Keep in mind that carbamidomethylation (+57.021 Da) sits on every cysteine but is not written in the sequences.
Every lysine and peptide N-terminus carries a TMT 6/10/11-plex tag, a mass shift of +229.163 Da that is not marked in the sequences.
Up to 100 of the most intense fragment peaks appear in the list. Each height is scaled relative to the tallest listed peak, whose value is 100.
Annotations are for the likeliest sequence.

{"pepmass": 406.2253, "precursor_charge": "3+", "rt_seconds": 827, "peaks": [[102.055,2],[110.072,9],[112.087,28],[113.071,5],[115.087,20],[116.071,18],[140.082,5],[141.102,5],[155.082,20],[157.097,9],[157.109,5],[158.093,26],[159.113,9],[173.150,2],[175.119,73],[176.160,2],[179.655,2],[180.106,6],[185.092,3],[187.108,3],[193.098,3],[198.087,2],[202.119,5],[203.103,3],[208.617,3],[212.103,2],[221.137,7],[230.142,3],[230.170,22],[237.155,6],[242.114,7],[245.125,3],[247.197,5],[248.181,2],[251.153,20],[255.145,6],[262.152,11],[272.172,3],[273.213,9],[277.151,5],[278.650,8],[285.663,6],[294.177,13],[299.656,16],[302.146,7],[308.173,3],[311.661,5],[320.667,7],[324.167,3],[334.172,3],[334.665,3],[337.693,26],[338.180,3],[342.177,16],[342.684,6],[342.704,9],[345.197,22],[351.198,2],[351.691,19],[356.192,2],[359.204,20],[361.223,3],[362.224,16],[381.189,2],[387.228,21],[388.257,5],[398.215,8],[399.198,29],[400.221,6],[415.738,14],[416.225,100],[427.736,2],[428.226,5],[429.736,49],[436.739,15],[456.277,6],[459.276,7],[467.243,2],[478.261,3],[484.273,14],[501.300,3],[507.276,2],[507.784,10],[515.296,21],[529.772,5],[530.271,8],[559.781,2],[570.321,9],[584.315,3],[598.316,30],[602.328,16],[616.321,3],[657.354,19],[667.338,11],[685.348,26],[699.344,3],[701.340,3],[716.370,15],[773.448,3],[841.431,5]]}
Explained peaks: 112.09 (imm R-NH3); 155.08 (int(GP)); 157.10 (int(VG)); 157.11 (y1-H2O); 158.09 (y1-NH3); 159.11 (int(SV-CO)); 175.12 (y1); 180.11 (y3 2+); 185.09 (int(PS)); 187.11 (int(SV)); 208.62 (y4 2+); 230.17 (tag ion); 242.11 (int(GPS)); 245.13 (y2-NH3); 251.15 (b2 2+); 262.15 (y2); 308.17 (b3 2+); 342.18 (y3-NH3); 342.68 (b4-H2O 2+); 345.20 (b1); 351.69 (b4 2+); 359.20 (y3); 398.22 (y4-H2O); 399.20 (y4-NH3); 400.22 (prec-H2O 3+); 416.23 (y4); 427.74 (y8-H2O 2+); 428.23 (y8-NH3 2+); 429.74 (b6 2+); 436.74 (y8 2+); 478.26 (b7 2+); 484.27 (b2-NH3); 501.30 (b2); 515.30 (y5); 584.32 (y6-H2O); 598.32 (b3-NH3); 602.33 (y6); 685.35 (b4-NH3); 699.34 (y7-NH3); 716.37 (y7); 841.43 (b6-NH3)
Suggested sequence: DRNSVGPSR
Estimated confidence: 0.99
Next best: none close
PTMs: only the fixed ones | Elemental formula: C46[13C]4H86N17[15N]O17 | Backbone bonds with an ion: 8 of 8 | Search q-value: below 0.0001 | Protein: DnaJ homolog subfamily B member 4 (Dnajb4, Q9D832) | Location: 145-153 | Observed mass: 1215.654 Da

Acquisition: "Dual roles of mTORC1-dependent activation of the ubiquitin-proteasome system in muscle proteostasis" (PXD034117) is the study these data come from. The material is from Mus musculus. Experimental condition: material: skeletal muscle. The protease used was trypsin. The mass spectrometer was Q Exactive HF.